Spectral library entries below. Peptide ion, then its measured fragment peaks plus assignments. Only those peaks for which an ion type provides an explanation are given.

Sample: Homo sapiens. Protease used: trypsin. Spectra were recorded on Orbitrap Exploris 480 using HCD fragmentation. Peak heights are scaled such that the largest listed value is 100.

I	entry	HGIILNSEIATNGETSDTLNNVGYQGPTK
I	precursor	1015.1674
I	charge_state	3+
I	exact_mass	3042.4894
m/z	Relative intensity	Ion
110.070	6	immonium H
129.102	7	y1-H2O
147.113	8	y1
308.171	14	b3
345.214	14	y3
402.233	54	y4
421.252	17	b4
489.272	10	b9++
512.284	8	y5-H2O
513.263	8	y5-NH3
524.792	9	b10++
530.292	22	y5
534.338	18	b5
648.381	13	b6
660.841	21	b13++
693.357	21	y6
750.375	100	y7
849.442	23	y8
864.454	46	b8
918.943	9	b18-NH3++
963.485	22	y9
977.536	61	b9
1048.572	57	b10
1060.514	8	y10-NH3
1077.536	56	y10
1131.602	10	b11-H2O
1149.616	21	b11
1190.605	17	y11
1245.647	12	b12-H2O
1263.671	14	b12
1291.665	13	y12
1406.688	13	y13
1449.713	19	b14
1493.728	13	y14
1494.728	14	y14 isotope
1594.759	11	y15
1780.831	8	y17
Certainty: confident

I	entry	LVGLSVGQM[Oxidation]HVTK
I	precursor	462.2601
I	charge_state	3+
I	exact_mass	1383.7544
m/z	Relative intensity	Ion
110.071	13	immonium H
129.103	27	y1-H2O
185.165	100	a2
213.160	26	b2
248.160	13	y2
258.144	14	GLS internal
316.163	12	y5++
408.701	9	y7++
458.238	12	y8++
501.758	25	y9++
569.308	25	b11++
586.807	28	y11++
636.335	7	y12++
816.404	42	y7
915.462	10	y8
1002.486	13	y9
Certainty: confident